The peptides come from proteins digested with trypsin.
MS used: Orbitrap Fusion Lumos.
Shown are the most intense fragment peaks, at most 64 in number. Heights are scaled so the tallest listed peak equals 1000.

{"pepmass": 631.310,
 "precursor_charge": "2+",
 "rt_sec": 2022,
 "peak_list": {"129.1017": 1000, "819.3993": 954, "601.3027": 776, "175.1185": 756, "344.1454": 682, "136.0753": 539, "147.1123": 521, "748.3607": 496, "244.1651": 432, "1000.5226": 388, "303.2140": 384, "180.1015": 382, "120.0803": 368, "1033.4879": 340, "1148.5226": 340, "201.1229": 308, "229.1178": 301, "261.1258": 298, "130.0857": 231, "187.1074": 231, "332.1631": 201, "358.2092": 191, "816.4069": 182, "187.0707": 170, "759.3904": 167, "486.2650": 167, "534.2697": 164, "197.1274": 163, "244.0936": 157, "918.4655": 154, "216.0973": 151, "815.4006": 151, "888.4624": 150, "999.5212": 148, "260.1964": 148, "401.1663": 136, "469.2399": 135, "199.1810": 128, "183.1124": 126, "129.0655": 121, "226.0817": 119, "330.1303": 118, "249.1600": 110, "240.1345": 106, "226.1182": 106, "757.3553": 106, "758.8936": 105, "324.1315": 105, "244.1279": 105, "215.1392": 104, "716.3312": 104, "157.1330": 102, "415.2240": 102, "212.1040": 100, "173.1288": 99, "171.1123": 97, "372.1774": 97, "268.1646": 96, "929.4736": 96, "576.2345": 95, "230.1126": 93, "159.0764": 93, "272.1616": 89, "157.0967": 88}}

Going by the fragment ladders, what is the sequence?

The precursor at m/z 631.310, charge 2+, has a neutral mass of 1260.605 Da.

y series (read from the C-terminus; start 19.018, water plus a proton):
y1 147.1123: +128.0945 = K
y2 244.1651: +97.0528 = P
y3 358.2092: +114.0441 = N
y4 486.2650: +128.0558 = Q
y6 748.3607: +262.0957 = a gap (could be D + F, or M + M, in either order)
y7 819.3993: +71.0386 = A
y8 918.4655: +99.0662 = V
y9 1033.4879: +115.0224 = D
y10 1148.5226: +115.0347 = D
The last y ion falls 113.09 short of MH+, which corresponds to L/I

Beginning at a proton (1.007), read the b ions from the N-terminus:
b2 229.1178: +228.1105 = a gap (could be D + L/I, or E + V, or M + P, in either order)
b3 344.1454: +115.0276 = D

Combined: LDDVA[262.0957]QNPK. These steps give only the mass of each gap. L stands for leucine or isoleucine, which have the same mass.

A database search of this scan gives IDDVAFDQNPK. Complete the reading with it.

The gap of 262.0957 is FD, calculated 262.095.
The whole peptide comes to 1260.599 Da, against 1260.605 measured.

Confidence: 0.99
Fragment matches: 120.0803 immonium F, 129.1017 y(1)-18, 130.0857 y(1)-17, 147.1123 y(1), 171.1123 internal VA, 201.1229 a(2), 212.1040 internal NP, 216.0973 internal DQ-28, 229.1178 b(2), 244.0936 internal DQ, 244.1651 y(2), 330.1303 internal DDV, 344.1454 b(3), 358.2092 y(3), 401.1663 internal DDVA, 469.2399 y(4)-17, 486.2650 y(4), 748.3607 y(6), 819.3993 y(7), 918.4655 y(8), 1033.4879 y(9), 1148.5226 y(10)